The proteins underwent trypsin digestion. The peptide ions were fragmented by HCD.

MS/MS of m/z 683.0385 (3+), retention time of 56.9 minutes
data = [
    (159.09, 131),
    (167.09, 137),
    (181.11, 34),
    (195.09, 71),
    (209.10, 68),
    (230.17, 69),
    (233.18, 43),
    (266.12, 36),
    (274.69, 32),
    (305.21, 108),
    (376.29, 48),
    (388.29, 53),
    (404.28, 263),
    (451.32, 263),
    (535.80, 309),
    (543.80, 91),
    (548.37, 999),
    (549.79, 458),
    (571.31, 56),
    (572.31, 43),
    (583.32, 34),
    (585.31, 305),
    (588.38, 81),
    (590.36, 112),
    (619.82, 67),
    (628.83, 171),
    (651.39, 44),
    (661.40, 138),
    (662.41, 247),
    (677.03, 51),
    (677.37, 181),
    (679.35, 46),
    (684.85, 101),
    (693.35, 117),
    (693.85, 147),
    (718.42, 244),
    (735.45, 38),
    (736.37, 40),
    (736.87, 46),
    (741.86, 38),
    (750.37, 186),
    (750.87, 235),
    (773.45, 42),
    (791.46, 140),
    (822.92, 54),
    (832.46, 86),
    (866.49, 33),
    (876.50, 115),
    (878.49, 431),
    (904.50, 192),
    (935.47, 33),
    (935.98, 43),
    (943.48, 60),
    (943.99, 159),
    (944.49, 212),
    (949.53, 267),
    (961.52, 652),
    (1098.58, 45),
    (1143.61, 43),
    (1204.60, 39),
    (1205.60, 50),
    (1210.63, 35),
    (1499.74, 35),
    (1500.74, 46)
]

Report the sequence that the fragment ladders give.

Precursor neutral mass is 2046.094 Da (m/z 683.0385, charge state 3+).

Here is the y series, read from the C-terminus and starting from water plus a proton (19.018):
y1 451.32: +432.30 = K(+304.21)
y2 548.37: +97.05 = P
y3 662.41: +114.04 = N
y4 791.46: +129.05 = E
y5 878.49: +87.03 = S
y6 949.53: +71.04 = A
y8 1143.61: +194.08 = a gap consistent with G + H
From the last y ion to the intact peptide (MH+): 903.49 = a stretch of undetermined residues

b ladder from the N-terminus, baseline proton = 1.007:
b1 404.28: +403.27 = V with the terminal +304.21
b2 590.36: +186.08 = W
b3 661.40: +71.04 = A
b4 718.42: +57.02 = G
b5 904.50: +186.08 = W
b6 961.52: +57.02 = G
b7 1098.58: +137.06 = H
b? 1499.74: +401.16 = a stretch of undetermined residues
Difference between MH+ less water and the last b ion: 529.35 = a gap consistent with K(+304.21) + P

Spectrum assigned to [TMTpro]-VWAGWGHASENPK[TMTpro] (calc. 2046.093 Da).

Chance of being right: 0.99
Ion assignments:
- imm W, 159.09
- int. GH-CO, 167.09
- int. HA-CO, 181.11
- int. GH, 195.09
- int. HA, 209.10
- int. GHA, 266.12
- y2(2+), 274.69
- whole tag, 305.21
- a1, 376.29
- b1, 404.28
- y1, 451.32
- y7(2+), 543.80
- y2, 548.37
- b7(2+), 549.79
- y8(2+), 572.31
- b8(2+), 585.31
- b2, 590.36
- b9-H2O(2+), 619.82
- b9(2+), 628.83
- b3, 661.40
- y3, 662.41
- precursor-H2O(3+), 677.03
- precursor-NH3(3+), 677.37
- y10-H2O(2+), 684.85
- b10(2+), 693.35
- y10(2+), 693.85
- b4, 718.42
- b11-NH3(2+), 741.86
- b11(2+), 750.37
- b11(2+)+i, 750.87
- y4-H2O, 773.45
- y4, 791.46
- a5, 876.50
- y5, 878.49
- b5, 904.50
- y6, 949.53
- b6, 961.52
- b7, 1098.58
- y8, 1143.61
- b11, 1499.74
- b11+i, 1500.74